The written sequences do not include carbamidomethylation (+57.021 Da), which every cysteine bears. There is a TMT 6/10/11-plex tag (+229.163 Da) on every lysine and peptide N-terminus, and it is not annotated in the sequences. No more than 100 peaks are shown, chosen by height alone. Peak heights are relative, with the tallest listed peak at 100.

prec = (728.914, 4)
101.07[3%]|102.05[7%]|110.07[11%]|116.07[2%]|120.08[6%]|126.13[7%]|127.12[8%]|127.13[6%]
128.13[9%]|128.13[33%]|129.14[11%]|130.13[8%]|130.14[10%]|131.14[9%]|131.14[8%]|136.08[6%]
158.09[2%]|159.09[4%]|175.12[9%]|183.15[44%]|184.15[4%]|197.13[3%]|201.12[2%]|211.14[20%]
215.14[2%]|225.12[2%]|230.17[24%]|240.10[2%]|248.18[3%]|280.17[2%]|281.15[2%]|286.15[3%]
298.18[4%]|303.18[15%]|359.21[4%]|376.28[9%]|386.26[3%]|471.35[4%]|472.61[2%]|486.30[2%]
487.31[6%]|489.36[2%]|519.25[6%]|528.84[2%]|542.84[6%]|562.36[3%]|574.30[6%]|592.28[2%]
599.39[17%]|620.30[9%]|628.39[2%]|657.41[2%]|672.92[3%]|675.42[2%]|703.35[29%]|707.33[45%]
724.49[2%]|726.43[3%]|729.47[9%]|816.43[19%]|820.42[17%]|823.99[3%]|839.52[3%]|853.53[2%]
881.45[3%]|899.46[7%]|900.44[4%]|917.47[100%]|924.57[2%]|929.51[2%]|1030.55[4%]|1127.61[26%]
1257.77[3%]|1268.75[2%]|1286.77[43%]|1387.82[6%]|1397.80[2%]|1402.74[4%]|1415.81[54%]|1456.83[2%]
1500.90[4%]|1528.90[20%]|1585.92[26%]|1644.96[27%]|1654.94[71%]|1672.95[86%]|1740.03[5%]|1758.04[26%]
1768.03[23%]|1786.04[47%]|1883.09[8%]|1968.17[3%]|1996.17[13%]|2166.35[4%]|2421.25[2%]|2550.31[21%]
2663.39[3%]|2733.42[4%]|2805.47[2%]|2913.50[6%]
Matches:
1. ETNELLKELGSLPLPLSTSEQR	99%
PTMs: only the fixed ones; Molecular formula: C122[13C]8H220N30[15N]2O42; Calculated mass: 2911.6272 Da; Backbone bonds with an ion: 19 of 21; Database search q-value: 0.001; Organism: Homo sapiens; Order taken from the database: T2-N3, S19-E20
Ions assigned: 101.07 (immonium Q), 102.05 (immonium E), 126.13 (reporter), 127.12 (reporter), 127.13 (reporter), 128.13 (reporter), 128.13 (reporter), 129.14 (reporter), 130.13 (reporter), 130.14 (reporter), 131.14 (reporter), 131.14 (reporter), 158.09 (y1-NH3), 175.12 (y1), 183.15 (int(LP-CO)), 184.15 (int(LP-CO) isotope), 201.12 (int(SL)), 211.14 (int(LP)), 230.17 (tag ion), 280.17 (int(SLP-H2O)), 286.15 (y2-NH3), 298.18 (int(SLP)), 303.18 (y2), 359.21 (b1), 471.35 (int(LK)), 487.31 (int(KE)), 519.25 (y4), 574.30 (b3), 620.30 (y5), 657.41 (int(KELG)), 703.35 (b4), 707.33 (y6), 816.43 (b5), 820.42 (y7), 899.46 (y8-H2O), 900.44 (y8-NH3), 917.47 (y8), 929.51 (b6), 1030.55 (y9), 1127.61 (y10), 1268.75 (b7-H2O), 1286.77 (b7), 1387.82 (a8), 1397.80 (b8-H2O), 1415.81 (b8), 1500.90 (a9), 1528.90 (b9), 1585.92 (b10), 1644.96 (a11), 1654.94 (b11-H2O), 1672.95 (b11), 1758.04 (a12), 1768.03 (b12-H2O), 1786.04 (b12), 1883.09 (b13), 1968.17 (a14), 1996.17 (b14)

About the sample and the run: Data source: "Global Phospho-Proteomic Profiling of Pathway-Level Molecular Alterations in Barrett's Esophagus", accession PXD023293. This one is from Homo sapiens. Sample conditions: material: esophageal biopsy; multiplexed: Barrett's esophagus, paired adjacent normal and non-Barrett's control biopsies. Proteolysis was carried out with trypsin. Instrument | Q Exactive HF-X. Where isotope peaks gave a fragment's charge, it was converted to its singly charged m/z.